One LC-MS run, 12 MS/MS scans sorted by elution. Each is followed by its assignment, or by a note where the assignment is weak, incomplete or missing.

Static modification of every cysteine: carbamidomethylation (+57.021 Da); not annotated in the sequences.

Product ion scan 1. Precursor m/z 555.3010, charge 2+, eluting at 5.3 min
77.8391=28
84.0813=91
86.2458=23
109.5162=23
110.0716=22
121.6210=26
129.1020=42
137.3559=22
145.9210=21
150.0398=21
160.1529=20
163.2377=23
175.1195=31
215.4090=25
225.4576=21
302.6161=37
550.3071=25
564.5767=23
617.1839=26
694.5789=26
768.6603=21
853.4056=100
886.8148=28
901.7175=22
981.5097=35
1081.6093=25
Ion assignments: y1 +R (175.1195), y7 (853.4056), y8 +K (981.5097), immonium K-NH3 (84.0813)
Candidate peptides:
1. KKGETLYDR: probable, 90%
Taxon: Aspergillus brasiliensis | Observed mass: 1108.587 Da

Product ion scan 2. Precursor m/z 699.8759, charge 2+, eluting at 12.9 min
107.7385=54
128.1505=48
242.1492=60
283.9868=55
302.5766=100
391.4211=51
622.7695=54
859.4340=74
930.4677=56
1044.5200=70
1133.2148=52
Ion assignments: y7 (859.4340), y8 +A (930.4677), y9 +N (1044.5200), b3 +LAG (242.1492)
Candidate peptides:
1. LAGLNAANENQKR: probable, 90%
Taxon: Aspergillus brasiliensis | Observed mass: 1397.737 Da

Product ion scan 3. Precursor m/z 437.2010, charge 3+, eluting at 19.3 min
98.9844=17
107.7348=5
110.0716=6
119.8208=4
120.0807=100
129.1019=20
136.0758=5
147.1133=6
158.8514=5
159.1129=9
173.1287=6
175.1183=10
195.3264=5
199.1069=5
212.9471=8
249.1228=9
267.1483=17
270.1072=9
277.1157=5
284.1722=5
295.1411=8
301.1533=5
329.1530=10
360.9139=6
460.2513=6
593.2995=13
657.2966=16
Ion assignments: y1 +K (147.1133), y2 +H (284.1722), y5 +PEM(ox) (657.2966), y5++ (329.1530), b2 +FF (295.1411), y1-H2O (129.1019), y5-CH4SO (593.2995), a2 (267.1483), int. FE-CO (249.1228), int. FE (277.1157), immonium H (110.0716), immonium F (120.0807)
Candidate peptides:
1. FFEGTAPEM(ox)HK: probable, 90%
Taxon: Aspergillus brasiliensis | Observed mass: 1308.581 Da

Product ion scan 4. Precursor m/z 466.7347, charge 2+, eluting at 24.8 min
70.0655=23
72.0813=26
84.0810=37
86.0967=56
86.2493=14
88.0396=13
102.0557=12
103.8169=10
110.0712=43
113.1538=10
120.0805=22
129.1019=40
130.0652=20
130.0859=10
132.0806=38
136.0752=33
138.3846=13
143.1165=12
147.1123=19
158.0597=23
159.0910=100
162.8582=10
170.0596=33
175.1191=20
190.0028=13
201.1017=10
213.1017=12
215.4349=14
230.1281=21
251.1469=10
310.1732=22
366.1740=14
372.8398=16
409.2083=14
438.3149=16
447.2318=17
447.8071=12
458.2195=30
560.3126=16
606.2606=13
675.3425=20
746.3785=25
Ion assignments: y1 +K (147.1123), y2 +Y (310.1732), y3 +H (447.2318), y4 +L (560.3126), y5 +D (675.3425), y6 +A (746.3785), y1-H2O (129.1019), y1-NH3 (130.0859), a2 (230.1281), p-NH3++ (458.2195), int. LH (251.1469), int. DLH (366.1740), immonium K-NH3 (84.0810), immonium L/I (86.0967), immonium D (88.0396), immonium H (110.0712), immonium Y (136.0752), immonium W (159.0910)
Candidate peptides:
1. WADLHYK: confident, 99%
Taxon: Aspergillus brasiliensis | Observed mass: 931.455 Da

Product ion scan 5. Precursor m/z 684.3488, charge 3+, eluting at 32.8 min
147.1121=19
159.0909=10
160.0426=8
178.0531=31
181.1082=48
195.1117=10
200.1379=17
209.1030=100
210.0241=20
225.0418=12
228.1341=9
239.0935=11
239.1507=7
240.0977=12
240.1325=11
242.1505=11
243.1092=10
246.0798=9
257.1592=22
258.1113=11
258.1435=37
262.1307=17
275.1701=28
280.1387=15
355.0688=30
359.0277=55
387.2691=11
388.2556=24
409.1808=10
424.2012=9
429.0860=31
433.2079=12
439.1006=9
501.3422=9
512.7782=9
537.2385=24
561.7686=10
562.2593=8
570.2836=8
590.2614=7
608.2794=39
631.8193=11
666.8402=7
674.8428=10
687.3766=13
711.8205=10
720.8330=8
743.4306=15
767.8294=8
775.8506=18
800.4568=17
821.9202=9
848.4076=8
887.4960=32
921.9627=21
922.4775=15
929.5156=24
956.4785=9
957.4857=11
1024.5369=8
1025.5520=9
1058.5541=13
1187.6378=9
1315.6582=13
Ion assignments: y1 +K (147.1121), y2 +Q (275.1701), y3 +L (388.2556), y4 +L (501.3422), y6 +NQ (743.4306), y7 +W (929.5156), y8 +E (1058.5541), y10 +EQ (1315.6582), y14++ (821.9202), y16++ +AE (921.9627), y17++ +A (957.4857), b2 +HA (209.1030), b3 +A (280.1387), b4 +E (409.1808), b6 +GA (537.2385), b7 +A (608.2794), b9++ +KE (433.2079), b11++ +QE (561.7686), b13++ +WN (711.8205), b14++ +Q (775.8506), y2-H2O (257.1592), y2-NH3 (258.1435), b3-H2O (262.1307), b7-H2O (590.2614), b9-H2O++ (424.2012), a2 (181.1082), int. AK (200.1379), int. QL (242.1505), int. NQ (243.1092), immonium W (159.0909)
Candidate peptides:
1. HAAEGAAKEQEWNQLLQK: confident, 99%
Taxon: Aspergillus brasiliensis | Observed mass: 2050.025 Da

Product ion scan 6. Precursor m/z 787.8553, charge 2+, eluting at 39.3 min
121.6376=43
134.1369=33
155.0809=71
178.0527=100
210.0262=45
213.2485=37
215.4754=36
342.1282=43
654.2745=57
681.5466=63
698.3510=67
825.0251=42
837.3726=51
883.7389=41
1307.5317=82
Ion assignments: y8 (837.3726), y12 (1307.5317), y12++ (654.2745), b2 +GP (155.0809), int. PED (342.1282)
Candidate peptides:
1. GPLPEDEGTGADNFR: possible, 60%
Observed mass: 1573.696 Da

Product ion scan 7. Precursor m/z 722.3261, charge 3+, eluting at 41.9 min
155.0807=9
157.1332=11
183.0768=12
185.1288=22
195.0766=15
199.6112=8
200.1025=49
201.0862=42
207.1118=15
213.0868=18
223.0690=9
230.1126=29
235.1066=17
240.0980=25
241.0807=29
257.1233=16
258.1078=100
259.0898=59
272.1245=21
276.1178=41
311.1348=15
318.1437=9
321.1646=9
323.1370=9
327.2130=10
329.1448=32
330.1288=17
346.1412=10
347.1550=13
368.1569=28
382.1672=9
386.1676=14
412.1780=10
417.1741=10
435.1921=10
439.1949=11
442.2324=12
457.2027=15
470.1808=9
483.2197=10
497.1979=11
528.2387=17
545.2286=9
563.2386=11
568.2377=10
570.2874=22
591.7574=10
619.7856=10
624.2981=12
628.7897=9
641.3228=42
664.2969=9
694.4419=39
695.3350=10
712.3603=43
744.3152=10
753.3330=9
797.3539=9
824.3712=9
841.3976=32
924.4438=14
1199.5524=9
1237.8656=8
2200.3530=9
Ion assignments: y2 +QE (276.1178), y3 +A (347.1550), b2 +LA (185.1288), b4 +EQ (442.2324), b5 +Q (570.2874), b6 +A (641.3228), b7 +A (712.3603), b8 +E (841.3976), b11 +TQE (1199.5524), y2-H2O (258.1078), y2-NH3 (259.0898), y3-H2O (329.1448), y3-NH3 (330.1288), y5-H2O (563.2386), b6-NH3 (624.2981), b7-NH3 (695.3350), b8-NH3 (824.3712), b9-H2O (924.4438), a2 (157.1332), int. AE-H2O (183.0768), int. QA (200.1025), int. AE (201.0862), int. AY-CO (207.1118), int. TQ (230.1126), int. AY (235.1066), int. QQ (257.1233), int. AAE (272.1245), int. EQQ-H2O (368.1569), int. EQQ (386.1676), int. AEQQ (457.2027)
Candidate peptides:
1. LAEQQAAETQEGAGAEAYAQE: probable, 90%
Taxon: Aspergillus brasiliensis | Observed mass: 2163.956 Da

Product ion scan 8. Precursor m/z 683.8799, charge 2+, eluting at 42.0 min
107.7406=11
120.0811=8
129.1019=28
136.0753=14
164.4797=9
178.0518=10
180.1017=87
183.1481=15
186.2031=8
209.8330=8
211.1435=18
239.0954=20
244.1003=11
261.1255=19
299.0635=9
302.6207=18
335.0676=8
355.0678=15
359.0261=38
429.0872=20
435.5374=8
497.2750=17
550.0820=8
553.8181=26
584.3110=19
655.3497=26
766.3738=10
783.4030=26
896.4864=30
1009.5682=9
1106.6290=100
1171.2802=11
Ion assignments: y5 (497.2750), y6 +S (584.3110), y7 +A (655.3497), y8 +Q (783.4030), y9 +L (896.4864), y10 +L (1009.5682), y11 +P (1106.6290), y11++ (553.8181), b2 +LM(ox) (261.1255), y8-NH3 (766.3738), int. PL-CO (183.1481), int. PL (211.1435)
Candidate peptides:
1. LM(ox)PLLQASPGPAR: confident, 99%
Taxon: Aspergillus brasiliensis | Observed mass: 1365.745 Da

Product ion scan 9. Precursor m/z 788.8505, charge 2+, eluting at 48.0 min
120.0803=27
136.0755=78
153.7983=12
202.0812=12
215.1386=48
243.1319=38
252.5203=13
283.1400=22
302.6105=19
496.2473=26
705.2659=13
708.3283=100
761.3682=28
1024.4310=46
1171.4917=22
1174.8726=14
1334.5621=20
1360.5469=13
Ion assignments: y4 (496.2473), y6 +PD (708.3283), y9 +SND (1024.4310), y10 +F (1171.4917), y11 +Y (1334.5621), b2 +EI (243.1319), a2 (215.1386), int. SN (202.0812), immonium F (120.0803), immonium Y (136.0755)
Candidate peptides:
1. EIYFSNDPDYTGR: probable, 90%
Taxon: Aspergillus brasiliensis | Observed mass: 1575.686 Da

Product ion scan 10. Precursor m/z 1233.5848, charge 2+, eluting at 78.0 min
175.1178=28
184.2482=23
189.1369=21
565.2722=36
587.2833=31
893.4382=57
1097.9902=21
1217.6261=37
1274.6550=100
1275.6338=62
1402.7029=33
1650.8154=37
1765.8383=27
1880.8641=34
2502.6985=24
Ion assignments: y1 +R (175.1178), y4 +QFD (565.2722), y7 +SQL (893.4382), y10 +PQV (1217.6261), y11 +G (1274.6550), y12 +Q (1402.7029), y14 +TF (1650.8154), y15 +D (1765.8383), b6 (587.2833)
Candidate peptides:
1. VGDPFANDTFQGPQVSQLQFDR: probable, 90%
Taxon: Aspergillus brasiliensis | Observed mass: 2465.155 Da

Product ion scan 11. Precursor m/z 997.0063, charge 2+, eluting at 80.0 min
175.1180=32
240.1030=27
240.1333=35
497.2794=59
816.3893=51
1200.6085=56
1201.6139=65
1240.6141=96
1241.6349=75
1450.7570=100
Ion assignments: y1 +R (175.1180), y5 (497.2794), y8 +FGD (816.3893), y12 (1240.6141), y14 +PI (1450.7570)
Candidate peptides:
1. LDGEQPIPVLDFGDAGPPR: probable, 90%
Taxon: Aspergillus brasiliensis | Observed mass: 1991.998 Da

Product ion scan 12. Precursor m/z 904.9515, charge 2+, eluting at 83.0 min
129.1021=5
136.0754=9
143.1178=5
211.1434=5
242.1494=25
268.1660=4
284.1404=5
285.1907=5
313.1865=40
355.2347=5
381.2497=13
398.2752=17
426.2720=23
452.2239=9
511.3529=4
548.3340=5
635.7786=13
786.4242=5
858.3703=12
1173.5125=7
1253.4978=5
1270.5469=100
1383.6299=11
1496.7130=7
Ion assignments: y3 +YNR (452.2239), y7 (858.3703), y10 +PWE (1270.5469), y10++ (635.7786), y11 +I (1383.6299), y12 +I (1496.7130), b3 +GLA (242.1494), b4 +A (313.1865), b5 +I (426.2720), a2 (143.1178), a4 (285.1907), a5 (398.2752), int. IP (211.1434), int. PW (284.1404), immonium Y (136.0754)
Candidate peptides:
1. GLAAIIPWEGFSDYNR: probable, 90%
Taxon: Aspergillus brasiliensis | Observed mass: 1807.888 Da

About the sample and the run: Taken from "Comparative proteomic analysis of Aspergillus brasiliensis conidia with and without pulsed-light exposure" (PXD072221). Taxon: Aspergillus brasiliensis CBS 101740. Proteins briefly migrated in SDS-PAGE, excised as a single band, cysteines alkylated, trypsin digested; label-free LC-MS/MS on a Q Exactive HF. Proteolysis: trypsin. MS instrument: Q Exactive HF.